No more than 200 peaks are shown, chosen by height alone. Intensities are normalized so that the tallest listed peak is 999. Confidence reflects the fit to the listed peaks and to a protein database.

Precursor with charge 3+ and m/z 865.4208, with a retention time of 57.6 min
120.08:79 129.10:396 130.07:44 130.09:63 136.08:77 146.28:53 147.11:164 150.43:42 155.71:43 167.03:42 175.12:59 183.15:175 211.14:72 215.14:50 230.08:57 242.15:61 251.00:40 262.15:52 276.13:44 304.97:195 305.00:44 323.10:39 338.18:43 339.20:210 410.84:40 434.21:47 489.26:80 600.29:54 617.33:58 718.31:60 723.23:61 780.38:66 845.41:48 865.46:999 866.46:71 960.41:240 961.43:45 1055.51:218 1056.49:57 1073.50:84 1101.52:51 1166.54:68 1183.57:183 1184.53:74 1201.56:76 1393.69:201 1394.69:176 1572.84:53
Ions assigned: 147.11 is y1 +K | 489.26 is y4 +DNI | 617.33 is y5 +Q | 780.38 is y6 +Y | 1055.51 is y8 +FQ | 1183.57 is y9 +Q | 1393.69 is y11 +PI | 718.31 is b6 | 960.41 is b8 +NQ | 1073.50 is b9 +L | 1201.56 is b10 +Q | 129.10 is y1-H2O | 130.09 is y1-NH3 | 600.29 is y5-NH3 | 1166.54 is y9-NH3 | 1056.49 is b9-NH3 | 1184.53 is b10-NH3 | 183.15 is internal-PI-CO | 211.14 is internal-PI | 230.08 is internal-ND | 242.15 is internal-QL | 276.13 is internal-QF | 339.20 is internal-LQP | 120.08 is immonium F | 136.08 is immonium Y | 961.43 is b8 M+1 | 1394.69 is y11 M+1
Putative peptide: KMTQNDNQLQPIQFQYQDNIK
Chance of being right: 99%
Also possible: n/a
Monoisotopic mass: 2593.2595 Da; Mass error: -7.3 ppm; Explained intensity: 60%; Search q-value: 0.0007; Protein match: Chromosome-associated kinesin KIF4 (Kif4, P33174); Location: 543-563; Measured neutral mass: 2593.241 Da; Residues the ladder does not order: K1-D6, N7-Q8, P11-I12, F14-Q15, D18-I20

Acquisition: Sample from Mus musculus. Lysis in urea/thiourea/SDS buffer, DTT reduction, IAM alkylation, trypsin digestion; high-pH reversed-phase fractionation into five fractions; Ultimate 3000 nanoLC with Q Exactive HF data-dependent MS/MS. The sample: material: male germ cells; fraction: fraction 3. Digestion of the proteins employed trypsin. Spectra from Q Exactive HF, fragmentation method HCD.